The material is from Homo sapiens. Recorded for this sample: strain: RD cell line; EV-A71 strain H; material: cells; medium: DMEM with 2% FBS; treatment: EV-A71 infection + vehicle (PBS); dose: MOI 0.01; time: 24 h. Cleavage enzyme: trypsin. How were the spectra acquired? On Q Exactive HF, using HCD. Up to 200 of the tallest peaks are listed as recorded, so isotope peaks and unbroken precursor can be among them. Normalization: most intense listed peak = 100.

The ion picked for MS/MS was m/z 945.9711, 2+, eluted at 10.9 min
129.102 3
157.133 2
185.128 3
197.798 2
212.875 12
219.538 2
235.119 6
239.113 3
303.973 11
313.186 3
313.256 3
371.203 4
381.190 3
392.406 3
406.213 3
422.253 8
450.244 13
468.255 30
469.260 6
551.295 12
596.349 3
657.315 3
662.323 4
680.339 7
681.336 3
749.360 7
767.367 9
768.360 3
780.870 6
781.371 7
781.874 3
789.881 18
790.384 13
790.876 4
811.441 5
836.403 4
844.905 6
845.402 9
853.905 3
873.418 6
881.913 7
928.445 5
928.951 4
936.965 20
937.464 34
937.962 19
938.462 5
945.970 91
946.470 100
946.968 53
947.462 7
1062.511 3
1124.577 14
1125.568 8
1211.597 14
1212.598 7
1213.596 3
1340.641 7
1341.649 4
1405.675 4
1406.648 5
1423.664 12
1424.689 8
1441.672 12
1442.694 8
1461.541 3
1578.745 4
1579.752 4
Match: ALQHTESPSETNKPHSK
Match probability: 99%
Alternative assignments: none close
Elemental formula: C79H127N25O29 | Matched intensity: 84% | Bond coverage: 10 of 16 | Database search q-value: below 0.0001 | Neutral mass: 1889.928 Da | Residues the ladder does not order: A1-L2, P8-E10, T11-N12, H15-K17
Matched peaks: 371.203 (y3+), 468.255 (y4+), 596.349 (y5+), 811.441 (y7+), 1124.577 (y10+), 1211.597 (y11+), 1340.641 (y12+), 1578.745 (y14+), 789.881 (y14++), 853.905 (y15++), 185.128 (b2+), 313.186 (b3+), 450.244 (b4+), 551.295 (b5+), 680.339 (b6+), 767.367 (b7+), 1423.664 (b13+), 129.102 (y1-H2O+), 780.870 (y14-H2O++), 781.371 (y14-NH3++), 844.905 (y15-H2O++), 845.402 (y15-NH3++), 662.323 (b6-H2O+), 749.360 (b7-H2O+), 1405.675 (b13-H2O+), 1406.648 (b13-NH3+), 157.133 (a2+), 422.253 (a4+), 936.965 (parent-H2O++), 945.970 (parent++), 235.119 (internal-PH), 239.113 (internal-HT), 657.315 (internal-PSETNK), 469.260 (y4+ isotope), 681.336 (b6+ isotope), 781.874 (y14-NH3++ isotope), 790.384 (y14++ isotope), 937.464 (parent-H2O++ isotope), 937.962 (parent-H2O++ 2nd isotope), 938.462 (parent-H2O++ 3rd isotope), 946.470 (parent++ isotope), 946.968 (parent++ 2nd isotope), 947.462 (parent++ 3rd isotope), 1212.598 (y11+ isotope), 1213.596 (y11+ 2nd isotope), 1341.649 (y12+ isotope), 1579.752 (y14+ isotope)